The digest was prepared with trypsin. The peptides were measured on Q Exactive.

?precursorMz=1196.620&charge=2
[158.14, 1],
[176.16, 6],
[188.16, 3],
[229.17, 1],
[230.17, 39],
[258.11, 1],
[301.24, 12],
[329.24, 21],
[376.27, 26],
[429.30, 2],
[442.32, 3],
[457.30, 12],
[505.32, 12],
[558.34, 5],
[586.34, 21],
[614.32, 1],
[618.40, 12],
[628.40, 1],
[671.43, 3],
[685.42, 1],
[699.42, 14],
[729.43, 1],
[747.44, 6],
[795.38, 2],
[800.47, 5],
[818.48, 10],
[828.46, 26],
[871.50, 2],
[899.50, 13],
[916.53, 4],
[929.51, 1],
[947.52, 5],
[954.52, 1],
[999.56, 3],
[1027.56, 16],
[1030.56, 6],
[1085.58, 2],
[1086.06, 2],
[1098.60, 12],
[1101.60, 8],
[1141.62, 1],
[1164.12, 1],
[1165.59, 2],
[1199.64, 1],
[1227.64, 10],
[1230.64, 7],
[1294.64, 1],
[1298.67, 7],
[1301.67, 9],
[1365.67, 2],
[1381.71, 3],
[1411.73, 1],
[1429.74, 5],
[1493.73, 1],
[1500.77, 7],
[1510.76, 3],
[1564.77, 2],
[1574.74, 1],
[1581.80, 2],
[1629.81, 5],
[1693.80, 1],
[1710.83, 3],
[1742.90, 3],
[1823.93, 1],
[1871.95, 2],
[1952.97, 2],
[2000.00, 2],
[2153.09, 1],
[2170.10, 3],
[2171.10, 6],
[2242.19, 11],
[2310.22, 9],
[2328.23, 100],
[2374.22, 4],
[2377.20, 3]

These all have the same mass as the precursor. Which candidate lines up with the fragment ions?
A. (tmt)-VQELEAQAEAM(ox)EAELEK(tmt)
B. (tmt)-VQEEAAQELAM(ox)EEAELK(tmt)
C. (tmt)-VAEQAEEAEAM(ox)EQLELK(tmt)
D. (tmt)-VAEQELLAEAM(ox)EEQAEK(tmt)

A
Matched b and y ions by option: 23 for A, 11 for B, 3 for C and 5 for D.

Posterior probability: 0.99
Labelled peaks: 376.27 is y1 +K(tmt); 505.32 is y2 +E; 618.40 is y3 +L; 747.44 is y4 +E; 818.48 is y5 +A; 947.52 is y6 +E; 1165.59 is y8 +AM(ox); 1294.64 is y9 +E; 1365.67 is y10 +A; 1493.73 is y11 +Q; 1564.77 is y12 +A; 1693.80 is y13 +E; 329.24 is b1 +(tmt)-V; 457.30 is b2 +Q; 586.34 is b3 +E; 699.42 is b4 +L; 828.46 is b5 +E; 899.50 is b6 +A; 1027.56 is b7 +Q; 1098.60 is b8 +A; 1227.64 is b9 +E; 1298.67 is b10 +A; 1574.74 is b12 +M(ox)E; 729.43 is y4-H2O; 800.47 is y5-H2O; 929.51 is y6-H2O; 1030.56 is y7-CH4SO; 1101.60 is y8-CH4SO; 1230.64 is y9-CH4SO; 1301.67 is y10-CH4SO; 1429.74 is y11-CH4SO; 1500.77 is y12-CH4SO; 1629.81 is y13-CH4SO; 1742.90 is y14-CH4SO; 1871.95 is y15-CH4SO; 2000.00 is y16-CH4SO; 1381.71 is b11-CH4SO; 1510.76 is b12-CH4SO; 1581.80 is b13-CH4SO; 1710.83 is b14-CH4SO; 1823.93 is b15-CH4SO; 1952.97 is b16-CH4SO; 301.24 is a1; 429.30 is a2; 558.34 is a3; 671.43 is a4; 871.50 is a6; 999.56 is a7; 1199.64 is a9; 258.11 is int QE; 230.17 is whole tag